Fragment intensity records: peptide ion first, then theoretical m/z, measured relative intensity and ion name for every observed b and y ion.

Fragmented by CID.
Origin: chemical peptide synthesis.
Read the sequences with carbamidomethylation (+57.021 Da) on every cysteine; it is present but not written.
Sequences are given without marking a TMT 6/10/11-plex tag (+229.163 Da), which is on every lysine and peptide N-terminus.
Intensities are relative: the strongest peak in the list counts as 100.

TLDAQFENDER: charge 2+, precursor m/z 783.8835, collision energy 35
559.33 100 (b3)
1263.61 89 (b9)
1008.44 87 (y8)
304.16 57 (y2)
1034.54 22 (b7)
758.42 20 (b5)
533.23 13 (y4)
1123.47 12 (y9)
1392.65 12 (b10)
905.49 11 (b6)
331.22 9 (b1)
630.37 9 (b4)
1236.55 9 (y10)
444.30 8 (b2)
809.34 7 (y6)
1148.58 5 (b8)
662.27 4 (y5)
937.40 4 (y7)
419.19 1 (y3)

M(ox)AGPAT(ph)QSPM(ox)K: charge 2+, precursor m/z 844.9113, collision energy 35
835.45 100 (y5)
620.36 87 (y3)
377.21 34 (b1)
707.40 33 (y4)
1241.58 30 (y9)
448.24 29 (b2)
505.26 24 (b3)
673.35 24 (b5)
1184.56 21 (y8)
1312.62 20 (y10)
376.28 19 (y1)
508.74 16 (y6++)
621.29 16 (y9++)
1069.46 15 (b8)
1313.55 15 (b10)
656.81 11 (y10++)
602.32 10 (b4)
1016.47 10 (y6)
1087.51 6 (y7)
523.31 5 (y2)
854.37 5 (b6)
1166.51 4 (b9)
544.26 2 (y7++)
592.78 2 (y8++)
982.43 2 (b7)
418.23 1 (y5++)

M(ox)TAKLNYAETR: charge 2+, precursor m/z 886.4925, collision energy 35
1496.82 100 (b9)
276.17 58 (y2)
647.87 57 (y9++)
1395.78 36 (y10)
866.44 32 (y7)
753.35 24 (y6)
639.31 21 (y5)
698.39 21 (y10++)
1223.69 21 (y8)
1597.87 21 (b10)
1294.73 20 (y9)
799.44 17 (b10++)
476.25 14 (y4)
906.55 14 (b4)
748.91 13 (b9++)
1019.63 13 (b5)
377.21 11 (b1)
1296.74 11 (b7)
648.87 7 (b7++)
1133.68 7 (b6)
567.34 6 (b6++)
1367.78 6 (b8)
405.21 5 (y3)
478.25 5 (b2)
612.35 4 (y8++)
549.29 3 (b3)
684.39 3 (b8++)
433.72 1 (y7++)

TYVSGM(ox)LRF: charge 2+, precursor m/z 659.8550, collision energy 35
577.32 100 (b8++)
593.35 75 (b3)
494.28 50 (b2)
331.22 25 (b1)
884.44 25 (b6)
988.49 25 (y8)